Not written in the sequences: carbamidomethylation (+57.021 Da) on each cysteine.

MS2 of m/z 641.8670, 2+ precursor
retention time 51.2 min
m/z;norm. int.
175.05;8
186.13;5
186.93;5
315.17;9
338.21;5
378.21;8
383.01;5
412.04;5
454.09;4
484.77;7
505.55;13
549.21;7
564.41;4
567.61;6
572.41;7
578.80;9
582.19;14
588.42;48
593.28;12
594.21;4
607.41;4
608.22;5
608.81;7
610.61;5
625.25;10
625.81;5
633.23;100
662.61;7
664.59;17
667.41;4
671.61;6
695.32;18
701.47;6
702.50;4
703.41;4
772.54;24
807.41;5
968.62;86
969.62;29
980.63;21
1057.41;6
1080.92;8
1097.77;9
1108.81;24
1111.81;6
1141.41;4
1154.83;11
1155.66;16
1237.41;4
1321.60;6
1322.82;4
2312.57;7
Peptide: KGEPVAIGNLER
Confidence in the match: firm
Modifications: none
Molecular formula: C55H95N17O18
Theoretical neutral mass: 1281.7041 Da
Cleavages seen: 7 of 11
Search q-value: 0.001
Species: Desulfonema magnum
Precursor neutral mass: 1281.719 Da
Peak annotations: 175.05 y1, 186.13 b2, 315.17 b3, 378.21 y7-H2O++ or y7-NH3++, 484.77 y9++, 564.41 b6-H2O, 582.19 b6, 588.42 y5, 633.23 p-H2O++, 667.41 a7, 695.32 b7, 701.47 y6, 772.54 y7, 968.62 y9, 969.62 y9 M+1, 1097.77 y10, 1108.81 b11, 1154.83 y11

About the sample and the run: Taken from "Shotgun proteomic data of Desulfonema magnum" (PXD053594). The sample originates from Desulfonema magnum str. Montpellier. Sample details: material: cells; medium: succinate; extract: whole-cell lysate, in-solution tryptic digest (shotgun). Cleavage enzyme: trypsin. Measured on Bruker Daltonics amaZon series. Expect fragment mass errors of up to 0.5 m/z.